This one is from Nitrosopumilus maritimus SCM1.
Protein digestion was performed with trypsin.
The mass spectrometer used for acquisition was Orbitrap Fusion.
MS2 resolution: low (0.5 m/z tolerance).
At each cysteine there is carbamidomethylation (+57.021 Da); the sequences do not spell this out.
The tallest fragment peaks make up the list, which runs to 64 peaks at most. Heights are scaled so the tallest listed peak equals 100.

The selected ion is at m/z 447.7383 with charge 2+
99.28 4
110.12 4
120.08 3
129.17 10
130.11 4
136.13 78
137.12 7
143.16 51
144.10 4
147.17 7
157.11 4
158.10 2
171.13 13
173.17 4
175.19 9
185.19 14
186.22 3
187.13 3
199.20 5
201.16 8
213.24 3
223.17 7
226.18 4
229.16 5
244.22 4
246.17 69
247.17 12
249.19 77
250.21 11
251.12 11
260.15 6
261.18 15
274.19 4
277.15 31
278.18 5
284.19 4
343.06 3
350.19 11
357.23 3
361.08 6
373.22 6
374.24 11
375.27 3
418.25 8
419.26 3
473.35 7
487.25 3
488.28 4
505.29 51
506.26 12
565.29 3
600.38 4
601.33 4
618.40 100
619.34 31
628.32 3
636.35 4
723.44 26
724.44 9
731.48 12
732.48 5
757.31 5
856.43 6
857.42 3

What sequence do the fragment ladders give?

The precursor at m/z 447.7383 with charge 2+ has a neutral mass of 893.462 Da.

y series, read from the C-terminus, beginning at water plus a proton (19.018):
y1 175.19: +156.17 = R
y2 246.17: +70.98 = A
y4 418.25: +172.08 = a gap that fits A + T, or D + G (order open)
y5 505.29: +87.04 = S
y6 618.40: +113.11 = L/I
y7 731.48: +113.08 = L/I
End of the y ladder to MH+: 162.99 = Y

Together the steps give YLLS(172.08 Da)AR, with each open stretch written as its mass. Read L as L or I.

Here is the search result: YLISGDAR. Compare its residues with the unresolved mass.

Gap 172.08 -> GD (172.048)
Its calculated mass is 893.461 Da, and the precursor gives 893.462.

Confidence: confident, 99%
Ion assignments: 618.40 [y6], 249.19 [a2], 246.17 [y2], 505.29 [y5], 619.34 [y6 isotope], 277.15 [b2], 506.26 [y5 isotope], 731.48 [y7], 175.19 [y1], 418.25 [y4], 732.48 [y7 isotope], 229.16 [y2-NH3], 600.38 [y6-H2O], 488.28 [y5-NH3], 157.11 [y1-H2O], 419.26 [y4 isotope], 487.25 [y5-H2O]